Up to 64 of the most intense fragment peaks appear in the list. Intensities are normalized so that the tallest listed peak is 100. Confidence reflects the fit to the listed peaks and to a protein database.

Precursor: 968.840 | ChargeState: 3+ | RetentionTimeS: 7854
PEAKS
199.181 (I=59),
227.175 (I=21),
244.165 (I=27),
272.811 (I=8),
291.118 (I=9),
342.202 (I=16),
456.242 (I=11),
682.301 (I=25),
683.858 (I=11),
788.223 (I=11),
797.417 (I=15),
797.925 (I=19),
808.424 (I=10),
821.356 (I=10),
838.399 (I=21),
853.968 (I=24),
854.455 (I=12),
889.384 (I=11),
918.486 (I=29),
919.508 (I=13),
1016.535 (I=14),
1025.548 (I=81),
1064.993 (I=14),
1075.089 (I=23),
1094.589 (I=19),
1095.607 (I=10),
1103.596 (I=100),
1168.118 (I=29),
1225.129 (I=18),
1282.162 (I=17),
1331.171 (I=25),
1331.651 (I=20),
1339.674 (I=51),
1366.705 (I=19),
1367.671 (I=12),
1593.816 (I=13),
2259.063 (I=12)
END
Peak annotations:
244.165  y2
808.424  y7
1094.589  y10
1366.705  y13
683.858  y13^2+
1593.816  y16
797.417  y16^2+
853.968  y17^2+
918.486  y18^2+
1025.548  y20^2+
1075.089  y21^2+
1103.596  y22^2+
1168.118  y23^2+
1225.129  y24^2+
1282.162  y25^2+
1339.674  y26^2+
227.175  b2
342.202  b3
456.242  b4
1331.171  b26^2+
919.508  y8-17
1016.535  y20-18^2+
682.301  b6-17
838.399  b8-17
199.181  a2
797.925  y16^2+ isotope
Candidate: ILDNNEGVLTELGAVNASTGKYTGRSPK, probability 99%
Matched intensity: 85%
Bond coverage: 14 of 27
Order taken from the database: L9-T10, G13-V15, N16-S18, T19-K21, Y22-S26, P27-K28

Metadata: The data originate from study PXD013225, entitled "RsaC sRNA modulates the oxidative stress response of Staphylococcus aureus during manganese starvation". Organism(s): Staphylococcus aureus. Sample conditions: material: cytoplasmic proteins; method: label-free nanoLC-MS/MS. Digested with trypsin.